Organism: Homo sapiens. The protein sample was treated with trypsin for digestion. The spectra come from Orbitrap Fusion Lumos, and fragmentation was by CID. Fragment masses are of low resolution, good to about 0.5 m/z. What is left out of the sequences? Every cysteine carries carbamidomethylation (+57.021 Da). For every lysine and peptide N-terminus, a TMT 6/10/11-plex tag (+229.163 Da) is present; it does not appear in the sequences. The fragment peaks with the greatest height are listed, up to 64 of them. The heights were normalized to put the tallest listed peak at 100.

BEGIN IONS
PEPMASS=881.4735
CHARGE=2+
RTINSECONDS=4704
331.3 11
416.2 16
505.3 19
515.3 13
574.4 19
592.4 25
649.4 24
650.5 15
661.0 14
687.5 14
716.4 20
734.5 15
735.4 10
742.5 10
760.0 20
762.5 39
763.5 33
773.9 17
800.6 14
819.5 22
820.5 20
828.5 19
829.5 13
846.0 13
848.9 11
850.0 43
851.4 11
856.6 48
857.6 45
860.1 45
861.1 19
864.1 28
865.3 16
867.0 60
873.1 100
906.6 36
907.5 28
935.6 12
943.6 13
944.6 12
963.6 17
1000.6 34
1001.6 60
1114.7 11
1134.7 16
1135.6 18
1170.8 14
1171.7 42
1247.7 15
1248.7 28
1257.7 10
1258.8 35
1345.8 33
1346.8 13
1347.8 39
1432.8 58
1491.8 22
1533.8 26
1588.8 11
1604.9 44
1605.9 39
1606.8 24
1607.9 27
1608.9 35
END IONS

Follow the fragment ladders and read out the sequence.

The 2+ precursor at m/z 881.4735 corresponds to a neutral mass of 1760.932 Da.

y series, C-terminal residue first, counted from water plus a proton (19.018):
y? 416.2: +397.2 = an unresolved gap
y? 515.3: +99.1 = V
y? 856.6: +341.3 = an unresolved gap
y? 943.6: +87.0 = S
y? 1000.6: +57.0 = G
y? 1170.8: +170.2 = a gap consistent with A + V, or G + L/I
y? 1257.7: +86.9 = S
Difference between MH+ and the last y ion: 504.2 = a gap consistent with C(+57.02) + D, or F + Q, or M(+15.99) + Q, after taking off the terminal +229.16

From the N-terminus, the b series, with one proton (1.007) as its origin:
b1 331.3: +330.3 = T with the terminal +229.16
b3 505.3: +174.0 = tentatively S + S
b4 592.4: +87.1 = S
b5 649.4: +57.0 = G
b6 762.5: +113.1 = L/I
b7 819.5: +57.0 = G
b8 906.6: +87.1 = S
b10 1134.7: +228.1 = a gap consistent with D + L/I, or E + V, or M + P, or N + N
b11 1247.7: +113.0 = L/I

What the steps support is T[174.0 Da]SGLGS[228.1 Da]LV[397.2 Da]; they leave the rest open. L is written for L/I.

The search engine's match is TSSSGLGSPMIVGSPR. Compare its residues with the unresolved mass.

Gap 174.0 -> SS (174.064)
Gap 228.1 -> PM (228.093)
Gap 397.2 -> GSPR (397.207)
Total: 1760.929 Da calculated, 1760.932 Da from the precursor.

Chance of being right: 0.99
Fragment matches: b1 (331.3) | y4 (416.2) | b3 (505.3) | y5 (515.3) | b4-H2O (574.4) | b4 (592.4) | b5 (649.4) | y15++ (716.4) | a6 (734.5) | y7-NH3 (742.5) | b6 (762.5) | b7 (819.5) | y8 (856.6) | b8 (906.6) | y9 (943.6) | y10 (1000.6) | b10 (1134.7) | y12 (1170.8) | b11 (1247.7) | y13 (1257.7)